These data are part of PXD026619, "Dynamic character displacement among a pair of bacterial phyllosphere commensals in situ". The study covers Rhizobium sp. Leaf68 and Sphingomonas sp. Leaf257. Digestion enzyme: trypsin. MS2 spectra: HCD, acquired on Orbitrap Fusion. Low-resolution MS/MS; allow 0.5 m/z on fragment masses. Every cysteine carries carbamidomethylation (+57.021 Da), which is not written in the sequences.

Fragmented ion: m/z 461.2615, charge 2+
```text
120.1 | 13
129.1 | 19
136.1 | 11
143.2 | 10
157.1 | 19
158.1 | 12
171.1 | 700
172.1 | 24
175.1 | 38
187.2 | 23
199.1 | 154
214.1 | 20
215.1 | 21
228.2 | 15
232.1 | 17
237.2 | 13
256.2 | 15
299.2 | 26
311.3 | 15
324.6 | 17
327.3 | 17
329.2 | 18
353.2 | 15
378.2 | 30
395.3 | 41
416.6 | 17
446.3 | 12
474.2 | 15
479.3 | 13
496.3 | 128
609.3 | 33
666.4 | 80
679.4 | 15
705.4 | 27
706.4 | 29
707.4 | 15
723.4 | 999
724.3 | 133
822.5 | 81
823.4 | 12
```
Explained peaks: 171.1 a2, 175.1 y1, 199.1 b2, 214.1 y2-H2O, 215.1 y2-NH3, 378.2 y3-NH3, 395.3 y3, 496.3 y4, 609.3 y5, 666.4 y6, 705.4 y7-H2O, 706.4 y7-NH3, 707.4 y7-NH3 13C, 723.4 y7, 724.3 y7 13C, 822.5 y8, 823.4 y8 13C
Possible identities:
- VVGGLTYGR, very strong, 99%
Mods: none
Calculated monoisotopic mass: 920.5080 Da
Precursor mass error: +0.5 ppm
Neutral mass: 920.508 Da